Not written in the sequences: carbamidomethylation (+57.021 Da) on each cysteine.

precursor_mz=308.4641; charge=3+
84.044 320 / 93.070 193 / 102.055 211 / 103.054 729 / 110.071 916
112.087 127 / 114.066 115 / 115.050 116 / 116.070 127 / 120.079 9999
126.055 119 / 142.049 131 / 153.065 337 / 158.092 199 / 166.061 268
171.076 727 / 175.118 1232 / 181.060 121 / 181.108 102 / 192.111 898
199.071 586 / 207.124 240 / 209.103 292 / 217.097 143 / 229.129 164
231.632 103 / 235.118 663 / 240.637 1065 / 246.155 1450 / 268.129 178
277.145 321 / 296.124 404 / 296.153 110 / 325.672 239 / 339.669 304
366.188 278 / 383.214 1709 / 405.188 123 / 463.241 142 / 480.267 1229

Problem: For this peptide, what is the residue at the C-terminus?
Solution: That is arginine (R).

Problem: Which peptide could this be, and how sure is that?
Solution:
- FS(+79.97)EPHAR 0.99

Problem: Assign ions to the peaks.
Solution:
- 120.079: F immonium
- 383.214: y3+
- 246.155: y2+
- 175.118: y1+
- 480.267: y4+
- 240.637: y4++
- 110.071: H immonium
- 192.111: y3++
- 235.118: int. PH
- 84.044: E-H2O immonium
- 339.669: y6-H3PO4++
- 209.103: int. HA
- 366.188: y3-NH3+
- 207.124: int. PH-CO
- 102.055: E immonium
- 158.092: y1-NH3+
- 229.129: y2-NH3+
- 217.097: b2-H3PO4+
- 463.241: y4-NH3+
- 112.087: R-NH3 immonium
- 296.153: y5-H2O++
- 181.108: int. HA-CO

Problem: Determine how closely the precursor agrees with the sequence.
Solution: The error is +0.7 ppm relative to the theoretical m/z of 308.4639.

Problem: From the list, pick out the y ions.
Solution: y1, y2, y3 and y4.

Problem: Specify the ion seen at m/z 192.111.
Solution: m/z 192.111, ion y3++, the last 3 residues (HAR), charge 2+.

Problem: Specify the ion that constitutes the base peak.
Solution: That's F immonium at m/z 120.079, in other words the immonium ion of phenylalanine.